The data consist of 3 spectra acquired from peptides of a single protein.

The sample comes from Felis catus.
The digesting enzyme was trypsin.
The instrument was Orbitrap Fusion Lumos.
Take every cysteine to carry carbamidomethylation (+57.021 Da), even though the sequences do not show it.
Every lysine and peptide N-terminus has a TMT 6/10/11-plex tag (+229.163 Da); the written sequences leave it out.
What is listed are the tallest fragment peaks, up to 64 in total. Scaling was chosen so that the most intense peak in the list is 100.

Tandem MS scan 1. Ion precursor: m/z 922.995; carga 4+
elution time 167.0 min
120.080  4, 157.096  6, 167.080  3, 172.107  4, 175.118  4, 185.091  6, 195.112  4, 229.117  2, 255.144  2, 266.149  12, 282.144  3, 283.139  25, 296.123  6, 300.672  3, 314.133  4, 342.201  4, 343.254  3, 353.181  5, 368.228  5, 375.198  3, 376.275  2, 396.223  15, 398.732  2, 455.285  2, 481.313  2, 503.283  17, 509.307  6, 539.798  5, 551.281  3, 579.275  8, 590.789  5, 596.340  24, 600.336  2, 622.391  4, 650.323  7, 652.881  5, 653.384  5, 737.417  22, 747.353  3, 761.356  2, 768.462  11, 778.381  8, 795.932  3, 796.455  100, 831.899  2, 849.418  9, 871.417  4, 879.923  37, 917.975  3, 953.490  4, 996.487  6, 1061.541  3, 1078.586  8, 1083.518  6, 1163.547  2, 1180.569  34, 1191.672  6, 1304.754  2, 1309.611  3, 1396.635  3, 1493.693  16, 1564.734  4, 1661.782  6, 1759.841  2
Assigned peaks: 120.080 imm F; 157.096 SP-28 internal; 167.080 SP-18 internal; 175.118 y1; 185.091 SP internal; 195.112 PP internal; 229.117 LD internal; 266.149 PPA internal; 282.144 SPP internal; 283.139 PGQ internal; 296.123 PSE-18 internal; 314.133 PSE internal; 342.201 LLD internal; 343.254 b1; 353.181 SPPA internal; 375.198 y3; 396.223 PGQL internal; 455.285 LLLD internal; 503.283 b2; 509.307 PGQLL internal; 579.275 PPAPSE internal; 590.789 y10^2; 600.336 b3; 622.391 PGQLLL internal; 650.323 y5; 747.353 y13^2; 761.356 y6-17; 768.462 a5; 778.381 y6; 796.455 b5; 849.418 y7; 871.417 y16-17^2; 879.923 y16^2; 996.487 y8; 1078.586 b8; 1083.518 y9; 1163.547 y10-17; 1180.569 y10; 1191.672 b9; 1304.754 b10; 1309.611 y11; 1396.635 y12; 1493.693 y13; 1564.734 y14; 1661.782 y15
Ranking:
1. LCPPVPGQLLLDLVVSPPAPSEPSFAQFQAER [0.99]

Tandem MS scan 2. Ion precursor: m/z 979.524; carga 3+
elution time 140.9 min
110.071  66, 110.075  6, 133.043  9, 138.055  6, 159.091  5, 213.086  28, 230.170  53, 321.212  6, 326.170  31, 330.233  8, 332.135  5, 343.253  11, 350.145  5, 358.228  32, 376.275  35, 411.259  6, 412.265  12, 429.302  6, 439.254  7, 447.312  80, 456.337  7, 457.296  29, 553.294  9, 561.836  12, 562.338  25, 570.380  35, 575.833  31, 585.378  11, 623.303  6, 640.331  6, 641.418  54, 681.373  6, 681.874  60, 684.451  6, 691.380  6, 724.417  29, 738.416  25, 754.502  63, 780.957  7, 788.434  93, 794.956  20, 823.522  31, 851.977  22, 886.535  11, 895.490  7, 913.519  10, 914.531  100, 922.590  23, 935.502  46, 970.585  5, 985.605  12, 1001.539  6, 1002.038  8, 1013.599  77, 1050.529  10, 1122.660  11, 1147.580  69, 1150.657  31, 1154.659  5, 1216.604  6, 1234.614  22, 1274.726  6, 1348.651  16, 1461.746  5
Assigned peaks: 110.071 imm H; 133.043 imm C(cam); 213.086 PD internal; 230.170 cleaved tag; 326.170 PDL internal; 330.233 a1; 350.145 HPD internal; 358.228 b1; 376.275 y1; 429.302 a2; 439.254 PDLL internal; 447.312 y2; 457.296 b2; 553.294 PDLLN internal; 562.338 y3; 570.380 b3; 575.833 b8^2; 640.331 PDLLNS internal; 641.418 b4; 681.874 b10^2; 691.380 y4; 738.416 b11^2; 754.502 b5; 788.434 y5; 794.956 b12^2; 851.977 b13^2; 886.535 a6; 895.490 b14^2; 914.531 b6; 935.502 y6; 985.605 a7; 1001.539 b16^2; 1002.038 b16^2 13C; 1013.599 b7; 1050.529 y7; 1122.660 a8; 1147.580 y8; 1150.657 b8; 1216.604 y9-18; 1234.614 y9; 1348.651 y10; 1461.746 y11
Ranking:
1. QVLALCVHPDLLNSPDFPEDAK [0.99]

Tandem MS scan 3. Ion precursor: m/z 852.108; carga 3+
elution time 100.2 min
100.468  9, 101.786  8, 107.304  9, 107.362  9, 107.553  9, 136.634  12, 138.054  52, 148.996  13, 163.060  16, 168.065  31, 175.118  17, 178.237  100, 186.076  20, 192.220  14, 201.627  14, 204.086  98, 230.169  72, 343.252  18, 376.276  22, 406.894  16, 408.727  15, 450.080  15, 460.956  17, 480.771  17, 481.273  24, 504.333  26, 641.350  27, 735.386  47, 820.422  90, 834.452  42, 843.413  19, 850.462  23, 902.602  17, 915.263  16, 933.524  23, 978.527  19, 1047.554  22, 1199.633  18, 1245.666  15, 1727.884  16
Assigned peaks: 230.169 cleaved tag; 376.276 y1; 504.333 y2; 735.386 b5; 834.452 b6; 850.462 y5; 933.524 b7; 978.527 y6; 1047.554 b8; 1245.666 y9; 1727.884 b15-64
Ranking:
1. GGYVEVVNM(ox)DPAVQSQMQK [0.99]

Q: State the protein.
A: alanine transaminase (GPT, A0ABI7VSH9).

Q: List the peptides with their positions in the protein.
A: QVLALCVHPDLLNSPDFPEDAK (84-105), GGYVEVVNMDPAVQSQMQK (324-342), LCPPVPGQLLLDLVVSPPAPSEPSFAQFQAER (348-379).

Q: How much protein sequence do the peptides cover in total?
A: 73 of 557 residues (13%).